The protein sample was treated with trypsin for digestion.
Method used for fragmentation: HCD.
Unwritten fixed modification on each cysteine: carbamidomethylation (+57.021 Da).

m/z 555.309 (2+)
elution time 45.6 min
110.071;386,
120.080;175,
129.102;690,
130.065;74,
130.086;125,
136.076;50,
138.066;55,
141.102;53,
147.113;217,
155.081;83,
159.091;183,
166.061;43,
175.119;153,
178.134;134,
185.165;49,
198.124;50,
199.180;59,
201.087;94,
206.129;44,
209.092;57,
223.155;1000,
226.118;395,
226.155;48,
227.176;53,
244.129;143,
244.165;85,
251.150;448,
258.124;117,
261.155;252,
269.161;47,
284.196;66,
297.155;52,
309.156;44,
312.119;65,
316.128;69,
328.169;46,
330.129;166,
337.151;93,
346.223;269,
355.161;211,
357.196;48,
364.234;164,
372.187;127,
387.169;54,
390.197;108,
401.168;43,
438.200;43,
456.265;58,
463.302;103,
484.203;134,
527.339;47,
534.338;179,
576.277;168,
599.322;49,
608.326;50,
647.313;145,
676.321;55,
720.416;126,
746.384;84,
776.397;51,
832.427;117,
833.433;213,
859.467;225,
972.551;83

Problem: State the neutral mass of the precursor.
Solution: The calculation (m/z − 1.00728) × 2 returns 1108.603 Da.

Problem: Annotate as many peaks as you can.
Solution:
- y1, 147.11
- y2, 261.16
- y3, 390.20
- y4, 576.28
- y5, 647.31
- y6, 746.38
- y7, 859.47
- y8, 972.55
- b2, 251.15
- b3, 364.23
- b4, 463.30
- b5, 534.34
- b6, 720.42
- y1-H2O, 129.10
- y1-NH3, 130.09
- y2-NH3, 244.13
- y3-H2O, 372.19
- b3-H2O, 346.22
- a2, 223.16
- internal IL-CO, 199.18
- internal IL, 227.18
- internal AW, 258.12
- internal LVA, 284.20
- internal WE, 316.13
- internal AWE, 387.17
- immonium H, 110.07
- immonium W, 159.09

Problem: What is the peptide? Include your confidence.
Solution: HILVAWENK
Match probability: 99%

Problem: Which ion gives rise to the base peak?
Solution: The annotation at m/z 223.155 is a2, which stands for the first 2 residues (HI), charge 1+, minus CO.